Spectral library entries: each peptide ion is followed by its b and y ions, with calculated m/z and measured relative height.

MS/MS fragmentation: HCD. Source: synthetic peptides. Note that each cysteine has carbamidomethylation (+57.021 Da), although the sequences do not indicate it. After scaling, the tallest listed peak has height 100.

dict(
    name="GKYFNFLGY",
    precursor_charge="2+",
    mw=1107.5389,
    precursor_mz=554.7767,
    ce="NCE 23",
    msms=[(182.081, 48, "y1"), (186.124, 12, "b2"), (239.103, 100, "y2"), (349.187, 5, "b3"), (352.187, 15, "y3"), (379.187, 3, "b6^2"), (435.729, 4, "b7^2"), (496.255, 20, "b4"), (499.255, 10, "y4"), (610.298, 10, "b5"), (613.298, 9, "y5"), (757.367, 28, "b6"), (760.366, 3, "y6"), (870.451, 82, "b7"), (923.430, 8, "y7"), (927.472, 42, "b8")]
)

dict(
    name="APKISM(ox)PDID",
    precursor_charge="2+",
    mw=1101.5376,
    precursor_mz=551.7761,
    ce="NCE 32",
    msms=[(134.045, 10, "y1"), (169.097, 14, "b2"), (247.129, 28, "y2"), (297.192, 15, "b3"), (322.675, 14, "b6^2"), (371.202, 4, "b7^2"), (410.276, 23, "b4"), (428.715, 71, "b8^2"), (459.209, 44, "y4"), (485.257, 5, "b9^2"), (497.308, 14, "b5"), (606.244, 2, "y5"), (644.344, 100, "b6"), (856.423, 86, "b8"), (969.507, 2, "b9"), (1031.508, 3, "y9")]
)

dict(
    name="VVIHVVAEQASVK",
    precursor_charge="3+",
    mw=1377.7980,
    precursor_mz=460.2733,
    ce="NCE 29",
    msms=[(147.113, 29, "y1"), (199.144, 36, "b2"), (225.147, 2, "b4^2"), (246.181, 12, "y2"), (266.658, 2, "y5^2"), (274.681, 14, "b5^2"), (324.216, 6, "b6^2"), (333.213, 22, "y3"), (359.734, 3, "b7^2"), (366.698, 3, "y7^2"), (404.250, 38, "y4"), (416.232, 1, "y8^2"), (424.255, 5, "b8^2"), (449.287, 61, "b4"), (488.285, 2, "b9^2"), (532.309, 33, "y5"), (534.296, 100, "y10^2"), (548.355, 50, "b5"), (590.838, 72, "y11^2"), (640.372, 53, "y12^2"), (647.424, 17, "b6"), (661.352, 28, "y6"), (718.461, 17, "b7"), (732.389, 52, "y7"), (831.457, 46, "y8"), (847.504, 7, "b8"), (930.525, 43, "y9"), (1067.584, 4, "y10")]
)

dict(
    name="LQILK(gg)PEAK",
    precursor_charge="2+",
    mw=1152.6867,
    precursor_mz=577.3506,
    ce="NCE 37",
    msms=[(147.113, 4, "y1"), (218.150, 22, "y2"), (242.150, 54, "b2"), (347.193, 4, "y3"), (355.234, 8, "b3"), (400.237, 1, "y6^2"), (444.245, 100, "y4"), (686.383, 23, "y5"), (799.467, 17, "y6"), (912.551, 19, "y7")]
)

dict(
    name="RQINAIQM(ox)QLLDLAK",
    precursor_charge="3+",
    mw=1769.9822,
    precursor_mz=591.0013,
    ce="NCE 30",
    msms=[(147.113, 59, "y1"), (218.150, 15, "y2"), (256.651, 8, "b4^2"), (292.169, 21, "b5^2"), (331.234, 10, "y3"), (398.251, 9, "b3"), (446.261, 16, "y4"), (486.258, 6, "b8^2"), (512.294, 25, "b4"), (538.294, 9, "y9^2"), (559.345, 22, "y5"), (583.331, 100, "b5"), (672.429, 18, "y6"), (696.415, 51, "b6"), (800.488, 12, "y7"), (824.474, 21, "b7"), (947.523, 21, "y8"), (1075.582, 15, "y9")]
)

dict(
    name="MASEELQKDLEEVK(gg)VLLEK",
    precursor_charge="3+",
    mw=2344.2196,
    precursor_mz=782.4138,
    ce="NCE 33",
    msms=[(147.113, 27, "y1"), (203.085, 47, "b2"), (276.155, 22, "y2"), (290.117, 15, "b3"), (389.239, 31, "y3"), (419.159, 6, "b4"), (471.803, 10, "y7^2"), (502.324, 47, "y4"), (516.737, 17, "b9^2"), (548.202, 7, "b5"), (601.392, 39, "y5"), (661.286, 7, "b6"), (778.948, 25, "y12^2"), (843.530, 54, "y6"), (899.520, 25, "y14^2"), (942.598, 30, "y7"), (964.041, 26, "y15^2"), (1028.562, 28, "y16^2"), (1032.467, 25, "b9"), (1071.641, 32, "y8"), (1072.078, 100, "y17^2"), (1107.597, 52, "y18^2"), (1145.551, 9, "b10"), (1200.683, 19, "y9"), (1274.593, 11, "b11"), (1428.794, 19, "y11")]
)